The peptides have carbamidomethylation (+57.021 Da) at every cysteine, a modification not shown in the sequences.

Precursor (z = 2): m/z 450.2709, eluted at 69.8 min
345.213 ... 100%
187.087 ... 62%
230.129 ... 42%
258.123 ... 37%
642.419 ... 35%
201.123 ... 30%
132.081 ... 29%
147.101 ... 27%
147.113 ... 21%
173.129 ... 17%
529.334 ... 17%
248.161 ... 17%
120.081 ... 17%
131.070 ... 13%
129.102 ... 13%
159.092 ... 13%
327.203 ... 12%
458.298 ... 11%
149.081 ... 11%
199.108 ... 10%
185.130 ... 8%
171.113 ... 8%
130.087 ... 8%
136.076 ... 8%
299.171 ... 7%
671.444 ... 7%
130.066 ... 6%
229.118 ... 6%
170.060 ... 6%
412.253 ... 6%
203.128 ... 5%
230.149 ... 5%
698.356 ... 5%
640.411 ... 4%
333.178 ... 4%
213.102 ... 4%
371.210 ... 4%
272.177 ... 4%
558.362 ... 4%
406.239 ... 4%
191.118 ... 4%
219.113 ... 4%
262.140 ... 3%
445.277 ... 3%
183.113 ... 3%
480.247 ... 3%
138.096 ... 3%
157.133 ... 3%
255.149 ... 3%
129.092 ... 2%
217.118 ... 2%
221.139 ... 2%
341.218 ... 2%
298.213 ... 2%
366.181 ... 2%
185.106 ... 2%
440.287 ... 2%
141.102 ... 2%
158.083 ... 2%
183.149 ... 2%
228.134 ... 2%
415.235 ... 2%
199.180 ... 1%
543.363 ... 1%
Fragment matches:
* 147.113 = y1 +K
* 248.161 = y2 +T
* 345.213 = y3 +P
* 458.298 = y4 +L
* 529.334 = y5 +A
* 642.419 = y6 +L
* 258.123 = b2 +AW
* 371.210 = b3 +L
* 129.102 = y1-18
* 130.087 = y1-17
* 230.149 = y2-18
* 327.203 = y3-18
* 440.287 = y4-18
* 221.139 = y4-17^2
* 406.239 = y7-17^2
* 230.129 = a2
* 157.133 = internal-LA-28
* 171.113 = internal-PT-28
* 185.130 = internal-LA
* 199.108 = internal-PT
* 298.213 = internal-LAL
* 159.092 = immonium W
Putative peptide: AWLALPTK
Conf.: 99%
Molecular formula: C44H70N10O10 | Calculated monoisotopic mass: 898.5276 Da | Matched intensity: 53% | Bond coverage: 6 of 7 | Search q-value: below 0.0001 | Protein match: ERBB-3 BINDING PROTEIN 1 (A0A3Q7H112) | Organism: Solanum lycopersicum | Neutral mass: 898.527 Da

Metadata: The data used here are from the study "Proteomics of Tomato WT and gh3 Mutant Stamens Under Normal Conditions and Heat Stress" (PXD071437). Organism of origin: Solanum lycopersicum. The sample: strain: Micro-Tom; material: stamens from 10 mm floral buds. Enzymatic digestion was performed using trypsin. Mass spectrometer used: Q Exactive.